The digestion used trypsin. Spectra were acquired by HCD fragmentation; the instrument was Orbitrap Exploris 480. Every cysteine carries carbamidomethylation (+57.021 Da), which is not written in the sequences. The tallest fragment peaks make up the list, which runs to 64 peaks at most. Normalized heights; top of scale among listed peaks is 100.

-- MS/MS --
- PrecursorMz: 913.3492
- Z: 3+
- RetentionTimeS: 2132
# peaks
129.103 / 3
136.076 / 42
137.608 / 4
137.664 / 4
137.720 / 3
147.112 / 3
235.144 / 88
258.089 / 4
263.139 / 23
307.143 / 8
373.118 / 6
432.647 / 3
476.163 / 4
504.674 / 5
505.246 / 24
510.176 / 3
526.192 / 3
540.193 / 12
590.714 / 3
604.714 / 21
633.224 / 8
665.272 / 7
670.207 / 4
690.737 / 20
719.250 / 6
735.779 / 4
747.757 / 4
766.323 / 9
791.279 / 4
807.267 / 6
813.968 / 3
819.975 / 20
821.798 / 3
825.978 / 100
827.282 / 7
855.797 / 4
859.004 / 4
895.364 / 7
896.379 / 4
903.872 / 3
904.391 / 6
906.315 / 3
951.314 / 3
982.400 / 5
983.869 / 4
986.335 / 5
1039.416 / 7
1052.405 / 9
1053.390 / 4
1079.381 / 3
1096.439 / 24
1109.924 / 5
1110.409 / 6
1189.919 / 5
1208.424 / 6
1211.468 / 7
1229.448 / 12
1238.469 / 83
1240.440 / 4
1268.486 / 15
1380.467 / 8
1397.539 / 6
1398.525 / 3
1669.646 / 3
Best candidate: YVPCDHCHGSGAEGDGGSETCPTCK
Certainty: 99%
Modified residues: only the fixed ones
Monoisotopic mass: 2737.0261 Da
Precursor error: -0.1 ppm
Protein's organism: Bacteroides intestinalis
Order not shown by the fragments: Y1-V2, C7-H8, G9-A12, P22-T23
Matched peaks: 129.103 (y1-H2O); 136.076 (Imm-Y); 147.112 (y1); 235.144 (a2); 258.089 (int(PC)); 263.139 (b2); 307.143 (y2); 373.118 (int(PCD)); 505.246 (y4); 510.176 (int(PCDH)); 526.192 (b8-H2O²⁺); 665.272 (y5); 670.207 (int(PCDHC)); 735.779 (b13²⁺); 766.323 (y6); 807.267 (int(PCDHCH)); 821.798 (b15²⁺); 895.364 (y7); 982.400 (y8); 983.869 (y19²⁺); 1039.416 (y9); 1052.405 (y20²⁺); 1096.439 (y10); 1109.924 (y21²⁺); 1189.919 (y22²⁺); 1211.468 (y11); 1229.448 (y23-H2O²⁺); 1238.469 (y23²⁺); 1268.486 (y12); 1397.539 (y13); 1669.646 (y17)